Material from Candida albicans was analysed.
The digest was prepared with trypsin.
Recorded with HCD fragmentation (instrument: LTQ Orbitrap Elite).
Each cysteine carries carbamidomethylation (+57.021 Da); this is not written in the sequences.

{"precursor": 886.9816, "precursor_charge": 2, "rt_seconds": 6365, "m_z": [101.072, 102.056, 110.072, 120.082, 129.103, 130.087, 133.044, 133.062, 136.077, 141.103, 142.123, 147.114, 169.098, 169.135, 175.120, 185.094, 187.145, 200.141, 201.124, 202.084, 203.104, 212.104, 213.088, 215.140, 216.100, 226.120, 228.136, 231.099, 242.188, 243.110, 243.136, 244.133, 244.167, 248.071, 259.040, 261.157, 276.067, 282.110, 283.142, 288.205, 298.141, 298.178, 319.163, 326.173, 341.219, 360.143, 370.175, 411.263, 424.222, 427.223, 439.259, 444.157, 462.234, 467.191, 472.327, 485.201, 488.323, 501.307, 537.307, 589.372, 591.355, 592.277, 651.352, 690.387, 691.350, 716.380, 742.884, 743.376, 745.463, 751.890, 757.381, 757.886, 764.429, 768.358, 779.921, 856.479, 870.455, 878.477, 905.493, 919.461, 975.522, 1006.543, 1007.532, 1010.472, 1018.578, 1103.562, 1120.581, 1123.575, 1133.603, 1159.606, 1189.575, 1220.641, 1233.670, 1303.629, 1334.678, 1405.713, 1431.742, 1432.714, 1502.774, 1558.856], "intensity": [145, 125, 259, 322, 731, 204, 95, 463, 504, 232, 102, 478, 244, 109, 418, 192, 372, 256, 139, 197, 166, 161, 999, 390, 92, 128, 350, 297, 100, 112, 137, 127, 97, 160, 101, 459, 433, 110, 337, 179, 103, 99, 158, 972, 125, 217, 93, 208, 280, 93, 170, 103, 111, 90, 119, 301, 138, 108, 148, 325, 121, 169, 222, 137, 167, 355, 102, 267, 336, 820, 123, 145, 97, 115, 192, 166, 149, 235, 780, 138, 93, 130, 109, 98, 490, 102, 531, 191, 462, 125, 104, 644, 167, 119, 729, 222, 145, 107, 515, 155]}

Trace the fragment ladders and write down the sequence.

A neutral mass of 1771.949 Da follows from the precursor at m/z 886.9816 with charge 2+.

For the y series, read from the C-terminus and start from water plus a proton (19.018):
y1 147.114: +128.096 = K
y2 261.157: +114.043 = N
y3 424.222: +163.065 = Y
y4 537.307: +113.085 = L/I
y5 651.352: +114.045 = N
y6 764.429: +113.077 = L/I
y7 878.477: +114.048 = N
y8 1006.543: +128.066 = Q
y9 1120.581: +114.038 = N
y10 1233.670: +113.089 = L/I
What remains between the final y ion and the whole peptide (MH+)? 539.29 = an unresolved gap

b series, N-terminal residue first, counted from a proton (1.007):
b2 215.140: +214.133 = a gap, perhaps L/I + T
b4 427.223: +212.083 = a gap, perhaps D + P

Between the cleavages of b 427.223 and y 1233.670, by the precursor mass: 113.07 = L/I

Combined: (214.133 Da)(212.083 Da)LLNQNLNLYNK. These steps give only the mass of each gap. I and L are not distinguished.

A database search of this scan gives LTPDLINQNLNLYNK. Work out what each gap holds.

- LT: calculated 214.132, observed 214.133
- PD: calculated 212.080, observed 212.083
Total: 1771.947 Da calculated, 1771.949 Da from the precursor.

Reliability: near certain
Peaks accounted for:
147.114  y1+
261.157  y2+
424.222  y3+
537.307  y4+
651.352  y5+
764.429  y6+
878.477  y7+
1006.543  y8+
1120.581  y9+
1233.670  y10+
779.921  y13++
215.140  b2+
427.223  b4+
129.103  y1-H2O+
130.087  y1-NH3+
244.133  y2-NH3+
1103.562  y9-NH3+
187.145  a2+
101.072  Q immonium
136.077  Y immonium